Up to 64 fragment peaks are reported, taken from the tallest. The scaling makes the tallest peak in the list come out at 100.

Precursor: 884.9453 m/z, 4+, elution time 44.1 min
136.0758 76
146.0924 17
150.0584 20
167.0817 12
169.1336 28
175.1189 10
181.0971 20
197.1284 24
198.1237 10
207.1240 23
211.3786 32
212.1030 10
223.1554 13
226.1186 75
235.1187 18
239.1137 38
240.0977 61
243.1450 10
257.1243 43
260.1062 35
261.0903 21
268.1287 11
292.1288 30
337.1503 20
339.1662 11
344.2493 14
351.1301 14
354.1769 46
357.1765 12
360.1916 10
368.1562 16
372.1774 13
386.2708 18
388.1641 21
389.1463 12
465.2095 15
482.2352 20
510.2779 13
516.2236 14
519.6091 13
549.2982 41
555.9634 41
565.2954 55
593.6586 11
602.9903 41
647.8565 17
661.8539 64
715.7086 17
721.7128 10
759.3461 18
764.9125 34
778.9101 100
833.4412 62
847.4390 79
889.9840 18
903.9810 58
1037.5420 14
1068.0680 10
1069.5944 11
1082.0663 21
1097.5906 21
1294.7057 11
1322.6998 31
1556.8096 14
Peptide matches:
- [TMT6plex]-RPTEQQQPQPHHIPTSAPVYQQPQQQQM, 90%
PTMs: a TMT 6/10/11-plex tag on the N-terminus | Theoretical neutral mass: 3535.7582 Da | Mass error: -1.7 ppm | Explained intensity: 68% | Backbone bonds with an ion: 9 of 27 | Source protein: LIM and SH3 domain protein 1 (Lasp1, Q61792) | Protein positions: 154-181 | Taxon: Mus musculus | Residues whose order the peaks leave open: P2-Q7, P8-Q9, P10-H11, P14-A17, P18-Q22, P23-Q27
Assigned peaks: y1 +M (150.0584), y6 (759.3461), b1 +[TMT6plex]-R (386.2708), b7 (1097.5906), b7^2 (549.2982), b9 +PQ (1322.6998), b9^2 (661.8539), b11 +PH (1556.8096), b11^2 (778.9101), b11^3 (519.6091), b12^2 +H (847.4390), b12^3 (565.2954), b13^2 +I (903.9810), b13^3 (602.9903), b17^2 (1082.0663), b17^3 (721.7128), y2-18 (260.1062), y2-17 (261.0903), y3-18 (388.1641), y3-17 (389.1463), y4-18 (516.2236), b16-18^2 (1037.5420), a7 (1069.5944), a9 (1294.7057), internal PV-28 (169.1336), internal PV (197.1284), internal QP-28 (198.1237), internal PH-28 (207.1240), internal QP (226.1186), internal PH (235.1187), internal QQ (257.1243), internal YQ (292.1288), internal QQP (354.1769), internal PTSA (357.1765), internal PVY (360.1916), internal PHH (372.1774), internal QQQP (482.2352), Y immonium (136.0758)

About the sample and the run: The sample analysed here came from Mus musculus. Experimental condition: material: liver. enzyme=trypsin. The mass spectrometer used for acquisition was Q Exactive HF.